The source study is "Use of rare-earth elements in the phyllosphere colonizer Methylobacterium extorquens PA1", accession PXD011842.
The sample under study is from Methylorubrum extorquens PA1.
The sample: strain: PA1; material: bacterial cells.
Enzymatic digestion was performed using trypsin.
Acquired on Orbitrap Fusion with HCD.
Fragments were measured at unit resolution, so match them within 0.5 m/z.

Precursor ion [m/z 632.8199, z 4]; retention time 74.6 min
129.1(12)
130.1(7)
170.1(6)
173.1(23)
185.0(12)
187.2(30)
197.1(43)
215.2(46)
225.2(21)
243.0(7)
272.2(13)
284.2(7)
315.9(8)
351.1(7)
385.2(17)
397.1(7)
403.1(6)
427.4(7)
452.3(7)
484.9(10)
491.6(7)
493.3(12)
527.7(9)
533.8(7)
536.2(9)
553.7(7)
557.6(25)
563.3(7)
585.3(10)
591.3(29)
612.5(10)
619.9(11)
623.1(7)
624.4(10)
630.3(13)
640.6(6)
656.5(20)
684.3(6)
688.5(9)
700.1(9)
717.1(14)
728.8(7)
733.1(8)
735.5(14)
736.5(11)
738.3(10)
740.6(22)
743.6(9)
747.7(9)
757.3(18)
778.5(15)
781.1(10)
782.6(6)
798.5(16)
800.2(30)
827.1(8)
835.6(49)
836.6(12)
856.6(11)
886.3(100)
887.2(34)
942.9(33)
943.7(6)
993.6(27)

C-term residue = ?
Residue: lysine (K).

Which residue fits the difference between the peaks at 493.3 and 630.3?
Here the gap is 137.0, a match for histidine (H) with its residue mass of 137.1.

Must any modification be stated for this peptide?
No, none to report.

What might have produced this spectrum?
EIGDETITAEDLKEQLIHSMQK
Confidence in the match: very strong, 99%
Other contenders: none close

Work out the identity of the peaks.
129.1 -> y1-18, 215.2 -> a2, 225.2 -> b2-18, 243.0 -> b2, 272.2 -> a3, 315.9 -> y5^2, 397.1 -> b4-18, 493.3 -> y4, 533.8 -> y13^3, 557.6 -> y14^3 or y9^2, 591.3 -> y15^3, 630.3 -> y5, 735.5 -> y12^2, 800.2 -> y13^2, 835.6 -> y14^2, 856.6 -> y7, 886.3 -> y15^2, 942.9 -> y16^2

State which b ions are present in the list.
b2.

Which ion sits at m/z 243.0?
Identity of m/z 243.0: b2 - the first 2 residues (EI), charge 1+.

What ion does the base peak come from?
Assignment for m/z 886.3: y15^2, i.e. the last 15 residues (TAEDLKEQLIHSMQK), charge 2+.